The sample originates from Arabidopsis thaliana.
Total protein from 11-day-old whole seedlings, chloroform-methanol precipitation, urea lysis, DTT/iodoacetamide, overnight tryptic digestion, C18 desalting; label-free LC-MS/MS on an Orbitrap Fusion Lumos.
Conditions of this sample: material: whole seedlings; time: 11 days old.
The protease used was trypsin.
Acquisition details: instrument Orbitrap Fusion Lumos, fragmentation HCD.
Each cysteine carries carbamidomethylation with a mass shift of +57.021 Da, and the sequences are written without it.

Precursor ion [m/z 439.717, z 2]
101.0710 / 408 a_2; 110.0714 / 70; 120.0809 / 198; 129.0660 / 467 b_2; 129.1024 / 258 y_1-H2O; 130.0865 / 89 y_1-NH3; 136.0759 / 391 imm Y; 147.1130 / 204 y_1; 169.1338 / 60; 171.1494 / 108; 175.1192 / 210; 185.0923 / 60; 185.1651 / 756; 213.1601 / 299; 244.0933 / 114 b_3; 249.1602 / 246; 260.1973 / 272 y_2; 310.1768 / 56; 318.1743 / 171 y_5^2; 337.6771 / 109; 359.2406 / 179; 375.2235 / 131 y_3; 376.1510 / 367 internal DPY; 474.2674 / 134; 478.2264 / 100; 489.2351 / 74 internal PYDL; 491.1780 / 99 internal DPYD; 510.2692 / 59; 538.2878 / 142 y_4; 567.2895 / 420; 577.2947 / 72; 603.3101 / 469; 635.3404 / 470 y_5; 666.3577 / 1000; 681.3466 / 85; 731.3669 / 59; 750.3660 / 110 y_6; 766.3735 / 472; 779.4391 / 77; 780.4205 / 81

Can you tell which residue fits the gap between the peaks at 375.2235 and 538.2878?
The observed gap, 163.0643, agrees with the residue mass of tyrosine (Y), 163.0633.

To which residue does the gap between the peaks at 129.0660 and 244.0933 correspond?
The observed gap, 115.0273, agrees with the residue mass of aspartate (D), 115.0269.

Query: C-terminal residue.
It is lysine (K).

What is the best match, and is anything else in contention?
GADPYDLK
Est. probability: 0.99
Alternative assignments: none found

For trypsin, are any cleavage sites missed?
No, none.

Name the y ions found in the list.
y1, y2, y3, y4, y5 and y6.

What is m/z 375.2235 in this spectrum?
The peak at m/z 375.2235 comes from y_3, that is, the last 3 residues (DLK), charge 1+.

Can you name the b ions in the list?
b2 and b3.